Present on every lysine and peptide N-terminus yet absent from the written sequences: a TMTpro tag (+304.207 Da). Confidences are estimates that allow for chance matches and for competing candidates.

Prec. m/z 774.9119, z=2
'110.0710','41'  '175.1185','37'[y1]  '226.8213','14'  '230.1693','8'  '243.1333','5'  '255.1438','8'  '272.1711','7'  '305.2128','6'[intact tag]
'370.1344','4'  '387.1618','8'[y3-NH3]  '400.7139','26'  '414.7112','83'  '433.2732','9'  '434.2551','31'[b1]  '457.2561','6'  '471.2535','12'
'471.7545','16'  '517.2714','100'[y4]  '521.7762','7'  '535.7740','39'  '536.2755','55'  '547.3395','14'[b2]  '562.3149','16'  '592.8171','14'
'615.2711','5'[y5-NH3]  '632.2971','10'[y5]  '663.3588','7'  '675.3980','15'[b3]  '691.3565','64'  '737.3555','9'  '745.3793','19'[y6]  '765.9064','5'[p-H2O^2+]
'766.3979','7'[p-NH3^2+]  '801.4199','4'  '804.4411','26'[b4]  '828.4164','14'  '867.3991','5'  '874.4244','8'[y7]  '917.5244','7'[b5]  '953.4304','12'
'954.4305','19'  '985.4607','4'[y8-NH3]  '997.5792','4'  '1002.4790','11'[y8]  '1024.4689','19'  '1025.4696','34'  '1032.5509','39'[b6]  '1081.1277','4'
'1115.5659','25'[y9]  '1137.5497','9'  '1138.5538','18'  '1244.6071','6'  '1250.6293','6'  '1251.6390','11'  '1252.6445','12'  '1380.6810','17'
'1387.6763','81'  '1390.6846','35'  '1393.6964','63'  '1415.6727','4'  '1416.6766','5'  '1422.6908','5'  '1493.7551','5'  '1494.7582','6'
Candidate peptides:
#1 EIQEIDLNDR (prob. 99%)
Theoretical neutral mass: 1547.8116 Da
Mass error: -1.5 ppm
Share of listed intensity explained: 31%
Taxon: Bdellovibrio bacteriovorus
Probably mixed in: QEEHIELIASENYTSPR, 3+, precursor 774.06. Ions: 272.1711 -> y2; 562.3149 -> b2; 691.3565 -> b3; 737.3555 -> y6; 828.4164 -> b4; 953.4304 -> y8; 1024.4689 -> y9; 1137.5497 -> y10; 1250.6293 -> y11

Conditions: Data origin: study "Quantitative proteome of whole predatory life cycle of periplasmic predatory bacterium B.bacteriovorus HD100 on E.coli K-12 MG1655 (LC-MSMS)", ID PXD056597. The sample was taken from Bdellovibrio bacteriovorus HD100. Proteins were cut into peptides with trypsin. For these measurements the instrument was Orbitrap Fusion Lumos.